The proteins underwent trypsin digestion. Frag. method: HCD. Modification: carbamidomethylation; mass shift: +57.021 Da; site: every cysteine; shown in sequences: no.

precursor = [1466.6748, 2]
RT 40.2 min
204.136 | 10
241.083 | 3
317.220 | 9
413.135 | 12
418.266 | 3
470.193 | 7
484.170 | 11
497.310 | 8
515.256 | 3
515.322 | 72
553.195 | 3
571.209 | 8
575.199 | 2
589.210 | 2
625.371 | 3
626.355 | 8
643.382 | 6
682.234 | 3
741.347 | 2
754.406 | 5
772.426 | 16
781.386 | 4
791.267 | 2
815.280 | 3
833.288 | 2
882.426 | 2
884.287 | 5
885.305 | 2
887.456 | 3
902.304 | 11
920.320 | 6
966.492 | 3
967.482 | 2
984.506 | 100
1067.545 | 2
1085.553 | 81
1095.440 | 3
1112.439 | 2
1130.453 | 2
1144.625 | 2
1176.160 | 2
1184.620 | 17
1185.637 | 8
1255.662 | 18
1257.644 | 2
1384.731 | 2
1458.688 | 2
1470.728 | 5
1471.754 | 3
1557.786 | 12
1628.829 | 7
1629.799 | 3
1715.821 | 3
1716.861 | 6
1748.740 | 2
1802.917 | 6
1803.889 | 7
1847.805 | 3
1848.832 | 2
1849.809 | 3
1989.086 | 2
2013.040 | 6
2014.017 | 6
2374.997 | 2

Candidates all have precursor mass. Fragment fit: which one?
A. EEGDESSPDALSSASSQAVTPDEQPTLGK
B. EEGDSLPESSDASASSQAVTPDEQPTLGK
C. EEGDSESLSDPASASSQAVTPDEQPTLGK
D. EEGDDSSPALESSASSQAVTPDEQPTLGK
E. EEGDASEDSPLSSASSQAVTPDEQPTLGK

Selected: E, EEGDASEDSPLSSASSQAVTPDEQPTLGK. For the b and y ions, the match counts are 18 for A, 17 for B, 17 for C, 18 for D and 21 for E.

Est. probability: 99%
Peak assignments: 984.506 (y9), 1085.553 (y10), 515.322 (y5), 1255.662 (y12), 1184.620 (y11), 772.426 (y7), 1557.786 (y15), 413.135 (b4-H2O), 902.304 (b9-H2O), 484.170 (b5-H2O), 204.136 (y2), 317.220 (y3), 571.209 (b6-H2O), 497.310 (y5-H2O), 626.355 (y6-NH3), 1628.829 (y16), 470.193 (int. PDEQ), 643.382 (y6), 920.320 (b9), 1802.917 (y18), 2013.040 (y20), 754.406 (y7-H2O), 1470.728 (y14), 966.492 (y9-H2O), 418.266 (y4), 241.083 (b2-H2O), 1847.805 (b19), 887.456 (y8), 625.371 (y6-H2O), 815.280 (b8-H2O), 967.482 (y9-NH3), 1130.453 (b11), 833.288 (b8), 1112.439 (b11-H2O), 1748.740 (b18), 1067.545 (y10-H2O), 589.210 (b6)